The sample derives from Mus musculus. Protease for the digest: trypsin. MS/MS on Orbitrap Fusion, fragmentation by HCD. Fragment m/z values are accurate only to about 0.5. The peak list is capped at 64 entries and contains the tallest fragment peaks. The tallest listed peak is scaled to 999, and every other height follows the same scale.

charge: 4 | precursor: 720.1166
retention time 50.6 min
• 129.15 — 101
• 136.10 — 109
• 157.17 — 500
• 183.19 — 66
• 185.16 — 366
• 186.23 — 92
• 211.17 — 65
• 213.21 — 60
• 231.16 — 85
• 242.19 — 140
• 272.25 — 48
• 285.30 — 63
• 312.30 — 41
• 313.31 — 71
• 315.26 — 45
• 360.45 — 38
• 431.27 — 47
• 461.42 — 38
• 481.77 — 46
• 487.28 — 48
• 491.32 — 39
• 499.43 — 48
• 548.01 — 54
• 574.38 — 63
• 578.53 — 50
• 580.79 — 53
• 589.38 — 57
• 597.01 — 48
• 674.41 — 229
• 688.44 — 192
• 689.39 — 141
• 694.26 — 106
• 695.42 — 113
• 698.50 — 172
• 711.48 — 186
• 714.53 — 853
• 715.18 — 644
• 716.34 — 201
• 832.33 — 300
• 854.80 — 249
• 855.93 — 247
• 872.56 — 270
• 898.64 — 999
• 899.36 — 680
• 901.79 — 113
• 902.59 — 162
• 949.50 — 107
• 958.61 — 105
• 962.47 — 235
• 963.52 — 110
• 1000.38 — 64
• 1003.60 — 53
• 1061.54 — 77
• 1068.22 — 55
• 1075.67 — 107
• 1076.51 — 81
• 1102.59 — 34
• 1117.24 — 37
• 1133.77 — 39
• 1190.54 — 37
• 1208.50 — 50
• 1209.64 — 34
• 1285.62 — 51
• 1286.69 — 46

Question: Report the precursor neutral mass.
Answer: Subtract 1.00728 from the m/z and multiply the result by 4: 2876.437 Da.

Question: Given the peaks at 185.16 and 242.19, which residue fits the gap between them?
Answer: Gap 57.03: glycine (G), residue mass 57.02.

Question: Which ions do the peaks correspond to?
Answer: 461.42 [y4], 231.16 [y4^2+], 574.38 [y5], 431.27 [y8^2+], 962.47 [y9], 481.77 [y9^2+], 1075.67 [y10], 1285.62 [y12], 1003.60 [y19^2+], 1068.22 [y20^2+], 1133.77 [y21^2+], 832.33 [y23^3+], 898.64 [y26^3+], 185.16 [b2], 242.19 [b3], 313.31 [b4], 499.43 [b6], 872.56 [b9], 901.79 [b18^2+], 958.61 [b19^2+], 129.15 [y1-18], 949.50 [b19-18^2+], 157.17 [a2], 963.52 [y9 iso1], 1076.51 [y10 iso1], 1286.69 [y12 iso1]

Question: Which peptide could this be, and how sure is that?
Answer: ALGAADLMEHHSGSQSPLLTTGELGKEK (confident)

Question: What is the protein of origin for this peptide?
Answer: Mediator of RNA polymerase II transcription subunit 1 (Med1, Q925J9), residues 940 to 967.

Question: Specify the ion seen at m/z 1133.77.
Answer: The identity of the m/z 1133.77 peak is y21^2+: the last 21 residues (MEHHSGSQSPLLTTGELGKEK), charge 2+.

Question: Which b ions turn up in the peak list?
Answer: b2, b3, b4, b6, b9, b18 and b19.

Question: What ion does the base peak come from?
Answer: The ion at m/z 898.64 is y26^3+, corresponding to the last 26 residues (GAADLMEHHSGSQSPLLTTGELGKEK), charge 3+.